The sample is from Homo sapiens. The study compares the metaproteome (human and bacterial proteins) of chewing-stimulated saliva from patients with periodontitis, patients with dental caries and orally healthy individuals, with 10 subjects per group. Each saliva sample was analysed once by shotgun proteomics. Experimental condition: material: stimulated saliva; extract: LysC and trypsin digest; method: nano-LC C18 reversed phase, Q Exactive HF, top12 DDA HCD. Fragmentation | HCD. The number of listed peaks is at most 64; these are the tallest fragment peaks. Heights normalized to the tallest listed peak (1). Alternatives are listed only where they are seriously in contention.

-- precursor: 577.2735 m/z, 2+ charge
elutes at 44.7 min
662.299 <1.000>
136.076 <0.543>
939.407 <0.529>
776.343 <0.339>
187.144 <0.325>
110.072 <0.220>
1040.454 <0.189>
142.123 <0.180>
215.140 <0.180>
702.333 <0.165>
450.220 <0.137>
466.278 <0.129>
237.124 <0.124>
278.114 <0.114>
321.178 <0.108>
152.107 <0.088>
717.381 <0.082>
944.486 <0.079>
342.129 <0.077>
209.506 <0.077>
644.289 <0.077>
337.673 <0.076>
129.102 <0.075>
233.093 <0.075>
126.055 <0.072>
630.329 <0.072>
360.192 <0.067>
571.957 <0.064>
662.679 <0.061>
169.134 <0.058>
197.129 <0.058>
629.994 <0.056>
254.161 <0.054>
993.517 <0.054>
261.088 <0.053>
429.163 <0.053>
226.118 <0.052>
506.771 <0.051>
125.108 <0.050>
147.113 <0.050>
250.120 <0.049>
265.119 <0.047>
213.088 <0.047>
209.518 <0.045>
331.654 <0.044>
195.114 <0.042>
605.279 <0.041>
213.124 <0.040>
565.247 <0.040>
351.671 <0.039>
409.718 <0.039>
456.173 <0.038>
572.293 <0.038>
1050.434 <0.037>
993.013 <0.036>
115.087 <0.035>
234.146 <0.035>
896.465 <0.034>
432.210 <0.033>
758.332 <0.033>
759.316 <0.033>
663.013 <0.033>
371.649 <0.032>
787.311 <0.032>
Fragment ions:
147.11,y1 +K
234.15,y2 +S
321.18,y3 +S
450.22,y4 +E
565.25,y5 +D
662.30,y6 +P
331.65,y6^2
776.34,y7 +N
939.41,y8 +Y
1040.45,y9 +T
215.14,b2 +LT
129.10,y1-18
432.21,y4-18
644.29,y6-18
758.33,y7-18
759.32,y7-17
197.13,b2-18
360.19,b3-18
187.14,a2
213.09,PD internal
237.12,TY-28 internal
250.12,YN-28 internal
265.12,TY internal
278.11,YN internal
342.13,PDE internal
429.16,PDES internal
456.17,NPDE internal
136.08,imm(Y)
Interpretation: LTYNPDESSK (prob. 99%)
Mods: none; Monoisotopic mass: 1152.5299 Da; Precursor error: +2.2 ppm; Bond coverage: 9 of 9